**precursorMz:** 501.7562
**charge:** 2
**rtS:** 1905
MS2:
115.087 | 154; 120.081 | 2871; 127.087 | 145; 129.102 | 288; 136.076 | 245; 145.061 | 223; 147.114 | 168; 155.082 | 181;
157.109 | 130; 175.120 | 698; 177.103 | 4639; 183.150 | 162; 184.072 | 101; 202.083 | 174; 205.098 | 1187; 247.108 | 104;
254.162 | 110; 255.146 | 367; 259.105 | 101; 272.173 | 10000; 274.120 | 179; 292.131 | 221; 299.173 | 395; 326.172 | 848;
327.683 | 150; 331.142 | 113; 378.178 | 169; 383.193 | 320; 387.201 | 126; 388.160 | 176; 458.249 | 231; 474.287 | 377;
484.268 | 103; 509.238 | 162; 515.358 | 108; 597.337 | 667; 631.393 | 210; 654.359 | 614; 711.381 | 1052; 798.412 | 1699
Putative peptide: GFSGGPLDPR
Confidence: secure, 99%
Chemical formula: C44H67N13O14 | Matched intensity: 91% | Cleavages seen: 7 of 9 | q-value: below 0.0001 | Source protein: Large ribosomal subunit protein mL41 (MRPL27, P36526) | Location: 107-116 | Neutral mass: 1001.498 Da | Order not shown by the fragments: G1-F2, P6-L7
Interpreted peaks: 272.173: y2, 177.103: a2, 120.081: imm. F, 798.412: y8, 205.098: b2, 711.381: y7, 326.172: int PLD, 175.120: y1, 597.337: y5, 654.359: y6, 299.173: y5^2, 255.146: y2-NH3, 383.193: int GPLD, 145.061: int SG, 292.131: b3, 155.082: int GP, 274.120: b3-H2O, 388.160: b5-H2O, 202.083: int SGG, 327.683: y6^2, 127.087: int GP-CO, 157.109: y1-H2O, 387.201: y3, 331.142: b4-H2O, 254.162: y2-H2O, 184.072: int SGG-H2O

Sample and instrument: The sample was sourced from Saccharomyces cerevisiae. Recorded for this sample: material: mitochondria; genotype: fmp40 deletion; method: Orbitrap Exploris 480, DDA positive mode. The protein sample was treated with trypsin for digestion. Ion dissociation was performed by HCD.